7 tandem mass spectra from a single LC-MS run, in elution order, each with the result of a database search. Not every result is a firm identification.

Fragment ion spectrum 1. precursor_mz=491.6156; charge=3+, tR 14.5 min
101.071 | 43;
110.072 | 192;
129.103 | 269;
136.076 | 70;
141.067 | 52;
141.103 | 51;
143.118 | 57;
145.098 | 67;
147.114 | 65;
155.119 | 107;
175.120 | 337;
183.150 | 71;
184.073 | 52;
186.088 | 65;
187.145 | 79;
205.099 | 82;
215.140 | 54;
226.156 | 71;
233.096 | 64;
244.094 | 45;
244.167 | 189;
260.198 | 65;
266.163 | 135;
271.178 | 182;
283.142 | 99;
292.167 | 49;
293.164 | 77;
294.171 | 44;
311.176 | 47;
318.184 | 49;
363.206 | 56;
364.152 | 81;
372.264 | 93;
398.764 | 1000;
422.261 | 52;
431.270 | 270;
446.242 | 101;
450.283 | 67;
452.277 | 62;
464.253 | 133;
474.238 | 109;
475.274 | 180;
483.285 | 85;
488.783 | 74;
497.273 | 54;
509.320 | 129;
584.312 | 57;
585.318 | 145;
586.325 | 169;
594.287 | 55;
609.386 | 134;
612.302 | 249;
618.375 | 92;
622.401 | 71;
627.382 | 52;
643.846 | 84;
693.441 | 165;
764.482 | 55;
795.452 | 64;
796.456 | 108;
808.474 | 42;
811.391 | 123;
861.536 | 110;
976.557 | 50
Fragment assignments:
147.11 → y1 +K
244.17 → y2 +P
372.26 → y3 +K
509.32 → y4 +H
622.40 → y5 +L
693.44 → y6 +A
764.48 → y7 +A
861.54 → y8 +P
431.27 → y8 2+
976.56 → y9 +D
488.78 → y9 2+
215.14 → b2 +TL
497.27 → b6
612.30 → b7 +D
129.10 → y1-H2O
226.16 → y2-H2O
586.33 → y12-H2O 2+
594.29 → b7-H2O
187.15 → a2
184.07 → int S[Dehydrated]GG
283.14 → int S[Dehydrated]GGV
450.28 → int ALHK
618.38 → int PAALHK
110.07 → immonium H
Assignment: TLS[Dehydrated]GGVDPAALHKPK
Match confidence: fair, 65%

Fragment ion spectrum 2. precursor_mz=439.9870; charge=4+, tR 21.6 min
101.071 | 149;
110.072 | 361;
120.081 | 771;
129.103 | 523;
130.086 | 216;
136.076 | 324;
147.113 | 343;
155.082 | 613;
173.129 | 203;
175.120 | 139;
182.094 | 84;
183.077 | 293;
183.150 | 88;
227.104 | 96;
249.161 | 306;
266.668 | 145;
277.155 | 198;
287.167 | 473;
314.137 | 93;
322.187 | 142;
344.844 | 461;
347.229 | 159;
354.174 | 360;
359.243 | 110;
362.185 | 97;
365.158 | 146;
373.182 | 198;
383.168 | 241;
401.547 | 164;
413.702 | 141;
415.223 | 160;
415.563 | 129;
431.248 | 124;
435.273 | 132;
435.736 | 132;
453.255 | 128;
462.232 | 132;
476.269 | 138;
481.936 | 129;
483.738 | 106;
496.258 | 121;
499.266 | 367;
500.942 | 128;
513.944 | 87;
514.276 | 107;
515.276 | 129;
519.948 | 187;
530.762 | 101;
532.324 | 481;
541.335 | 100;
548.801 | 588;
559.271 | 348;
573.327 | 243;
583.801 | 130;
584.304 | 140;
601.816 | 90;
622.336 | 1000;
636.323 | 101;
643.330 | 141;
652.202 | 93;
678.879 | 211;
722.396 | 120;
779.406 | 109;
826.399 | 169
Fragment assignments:
147.11 → y1 +K
347.23 → y3 +SL
476.27 → y4 +E
573.33 → y5 +P
287.17 → y5 2+
499.27 → y8 2+ +MRH
548.80 → y9 2+ +V
622.34 → y10 2+ +F
415.22 → y10 3+
678.88 → y11 2+ +L
722.40 → y12 2+ +S
481.94 → y12 3+
500.94 → y13 3+ +G
779.41 → y14 2+ +G
519.95 → y14 3+
129.10 → y1-H2O
130.09 → y1-NH3
182.09 → b2-H2O
183.08 → b2-NH3
383.17 → b5-H2O
496.26 → b6-H2O
643.33 → b7-H2O
515.28 → b10-H2O 2+
583.80 → b11-H2O 2+
101.07 → a1
435.74 → precursor-NH3 4+
227.10 → int PE
314.14 → int PES
110.07 → immonium H
120.08 → immonium F
584.30 → b11-H2O 2+ M+1
Assignment: QAGGSLFVMRHPESLK
Match confidence: firm, 99%

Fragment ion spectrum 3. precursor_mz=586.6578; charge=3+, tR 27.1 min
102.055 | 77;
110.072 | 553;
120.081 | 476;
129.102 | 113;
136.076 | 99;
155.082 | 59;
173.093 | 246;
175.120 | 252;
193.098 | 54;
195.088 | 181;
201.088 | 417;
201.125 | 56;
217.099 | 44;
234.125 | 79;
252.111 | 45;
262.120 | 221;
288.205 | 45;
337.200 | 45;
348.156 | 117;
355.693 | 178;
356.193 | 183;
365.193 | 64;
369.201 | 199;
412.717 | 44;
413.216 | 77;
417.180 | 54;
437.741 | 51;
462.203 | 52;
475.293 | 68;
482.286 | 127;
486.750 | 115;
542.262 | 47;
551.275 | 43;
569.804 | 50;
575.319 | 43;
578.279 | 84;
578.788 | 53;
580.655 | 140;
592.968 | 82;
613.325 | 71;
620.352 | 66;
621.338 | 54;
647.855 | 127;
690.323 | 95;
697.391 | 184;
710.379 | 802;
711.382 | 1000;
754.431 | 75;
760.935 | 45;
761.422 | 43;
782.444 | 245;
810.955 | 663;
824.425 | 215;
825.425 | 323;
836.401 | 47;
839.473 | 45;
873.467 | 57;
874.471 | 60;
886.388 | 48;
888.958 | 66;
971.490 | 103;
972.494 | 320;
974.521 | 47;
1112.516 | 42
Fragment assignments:
175.12 → y1 +R
369.20 → y3 +GH
482.29 → y4 +L
613.33 → y5 +M
710.38 → y6 +P
355.69 → y6 2+
824.43 → y7 +N
412.72 → y7 2+
971.49 → y8 +F
542.26 → y9-NH3 2+
102.06 → immonium E
110.07 → immonium H
120.08 → immonium F
356.19 → y6 2+ M+1
413.22 → y7 2+ M+1
711.38 → y6 M+1
825.43 → y7 M+1
972.49 → y8 M+1
Assignment: KVRALSEFNPMLGHR at M+3
Match confidence: firm, 99%

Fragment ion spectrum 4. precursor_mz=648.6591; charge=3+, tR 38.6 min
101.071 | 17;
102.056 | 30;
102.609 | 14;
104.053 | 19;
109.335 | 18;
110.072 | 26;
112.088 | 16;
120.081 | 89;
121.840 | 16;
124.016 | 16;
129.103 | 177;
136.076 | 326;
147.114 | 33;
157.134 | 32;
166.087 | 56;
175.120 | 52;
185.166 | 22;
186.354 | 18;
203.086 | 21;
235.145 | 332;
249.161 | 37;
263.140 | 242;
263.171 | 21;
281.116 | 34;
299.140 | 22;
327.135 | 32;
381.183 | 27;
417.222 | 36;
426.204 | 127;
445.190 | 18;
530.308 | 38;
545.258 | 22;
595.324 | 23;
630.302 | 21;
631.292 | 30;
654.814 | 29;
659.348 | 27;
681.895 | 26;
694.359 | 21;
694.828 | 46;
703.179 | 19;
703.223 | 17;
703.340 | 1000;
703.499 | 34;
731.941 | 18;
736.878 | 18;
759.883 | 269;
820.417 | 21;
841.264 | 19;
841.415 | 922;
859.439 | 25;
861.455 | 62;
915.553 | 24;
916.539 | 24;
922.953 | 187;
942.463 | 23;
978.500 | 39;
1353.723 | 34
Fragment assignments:
175.12 → y1 +R
417.22 → y4 +GNA
530.31 → y5 +L
659.35 → y6 +E
654.81 → y12 2+
703.34 → y13 2+ +P
759.88 → y14 2+ +I
841.42 → y15 2+ +Y
922.95 → y16 2+ +Y
263.14 → b2 +VY
426.20 → b3 +Y
694.83 → y13-NH3 2+
235.15 → a2
299.14 → int YY-CO
327.14 → int YY
102.06 → immonium E
112.09 → immonium R-NH3
136.08 → immonium Y
Assignment: VYYIPANELAEELGNAR + a sodium ion in place of a proton (+21.982 Da) (site open)
Match confidence: good, 90%

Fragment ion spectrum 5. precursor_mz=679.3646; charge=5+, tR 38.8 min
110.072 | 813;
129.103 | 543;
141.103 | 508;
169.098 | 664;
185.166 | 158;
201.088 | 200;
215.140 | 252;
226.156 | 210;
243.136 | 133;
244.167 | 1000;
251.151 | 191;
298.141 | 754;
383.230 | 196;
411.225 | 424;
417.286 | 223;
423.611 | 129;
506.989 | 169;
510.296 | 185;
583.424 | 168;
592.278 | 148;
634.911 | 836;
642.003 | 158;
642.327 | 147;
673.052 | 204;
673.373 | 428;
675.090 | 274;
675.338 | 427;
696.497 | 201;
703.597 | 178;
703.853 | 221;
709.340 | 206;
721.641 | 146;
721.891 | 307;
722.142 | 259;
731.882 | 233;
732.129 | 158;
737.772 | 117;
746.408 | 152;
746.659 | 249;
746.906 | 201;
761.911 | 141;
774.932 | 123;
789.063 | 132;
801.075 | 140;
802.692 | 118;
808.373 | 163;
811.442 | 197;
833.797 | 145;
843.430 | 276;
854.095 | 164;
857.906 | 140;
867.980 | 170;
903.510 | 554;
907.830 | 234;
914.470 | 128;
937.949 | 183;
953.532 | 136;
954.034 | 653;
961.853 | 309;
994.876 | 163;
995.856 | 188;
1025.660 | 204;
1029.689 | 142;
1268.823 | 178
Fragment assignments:
244.17 → y2 +PK
583.42 → y5 +LLI
696.50 → y6 +L
417.29 → y7 2+ +H
1029.69 → y9 +PV
1268.82 → y12 +PAA
634.91 → y12 2+
423.61 → y12 3+
506.99 → y14 3+ +IH
961.85 → y25 3+
994.88 → y26 3+ +V
169.10 → b2 +PA
298.14 → b3 +E
411.23 → b4 +I
510.30 → b5 +V
592.28 → b10 2+
937.95 → b16 2+
854.10 → b23 3+
129.10 → y1-H2O
226.16 → y2-H2O
141.10 → a2
383.23 → a4
201.09 → int AE
215.14 → int EI-CO
243.14 → int EI
251.15 → int IH
110.07 → immonium H
Assignment: PAEIVYEDEHVMAFKDIHPAAPVHLLLIPK
Match confidence: good, 90%

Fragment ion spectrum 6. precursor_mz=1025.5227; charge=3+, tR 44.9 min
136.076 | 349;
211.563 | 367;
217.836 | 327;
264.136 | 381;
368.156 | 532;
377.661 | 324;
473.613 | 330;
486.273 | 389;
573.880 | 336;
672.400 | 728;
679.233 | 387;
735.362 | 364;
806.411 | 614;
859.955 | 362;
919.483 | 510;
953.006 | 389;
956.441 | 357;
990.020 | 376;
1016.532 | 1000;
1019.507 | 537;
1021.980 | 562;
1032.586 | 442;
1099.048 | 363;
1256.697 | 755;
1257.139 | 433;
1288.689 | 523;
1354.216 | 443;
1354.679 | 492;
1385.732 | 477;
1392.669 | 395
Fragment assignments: none
Assignment: unidentified

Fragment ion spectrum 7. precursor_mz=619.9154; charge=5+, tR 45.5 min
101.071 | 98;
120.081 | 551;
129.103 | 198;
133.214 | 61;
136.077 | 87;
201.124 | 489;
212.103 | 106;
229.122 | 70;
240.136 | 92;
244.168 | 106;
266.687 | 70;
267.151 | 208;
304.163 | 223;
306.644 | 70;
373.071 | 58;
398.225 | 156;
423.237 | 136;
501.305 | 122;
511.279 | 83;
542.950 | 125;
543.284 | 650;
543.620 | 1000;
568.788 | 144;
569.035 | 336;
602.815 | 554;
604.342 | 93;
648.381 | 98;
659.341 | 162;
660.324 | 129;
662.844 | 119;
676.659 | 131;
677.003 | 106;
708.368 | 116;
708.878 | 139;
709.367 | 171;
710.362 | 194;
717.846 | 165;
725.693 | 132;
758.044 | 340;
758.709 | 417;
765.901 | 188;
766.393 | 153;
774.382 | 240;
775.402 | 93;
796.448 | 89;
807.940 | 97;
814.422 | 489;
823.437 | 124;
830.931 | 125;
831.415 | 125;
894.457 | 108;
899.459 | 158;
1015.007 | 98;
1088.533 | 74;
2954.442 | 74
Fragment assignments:
423.24 → y3 +TFR
602.82 → y9 2+
660.32 → y10 2+ +D
774.38 → y12 2+ +ID
899.46 → y14 2+ +HL
676.66 → y16 3+ +TE
725.69 → y17 3+ +F
758.04 → y18 3+ +P
710.36 → b6
823.44 → b7 +I
717.85 → b12 2+
830.93 → b14 2+ +LI
765.90 → b13-NH3 2+
267.15 → a2
120.08 → immonium F
136.08 → immonium Y
Assignment: FFEKTGIPFTEHLIDDYRLAYDTFR at M+1
Match confidence: good, 90%

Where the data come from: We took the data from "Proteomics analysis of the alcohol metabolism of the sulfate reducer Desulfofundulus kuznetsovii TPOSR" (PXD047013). The sample comes from Desulfofundulus sp. TPOSR. The sample: strain: TPOSR (DSM 110707); genome: GCF_011393055.1; material: cells; treatment: lactate (20 mM) as electron donor; time: mid-exponential phase. Proteins were proteolysed with trypsin. Acquired on Orbitrap Exploris 480 with HCD.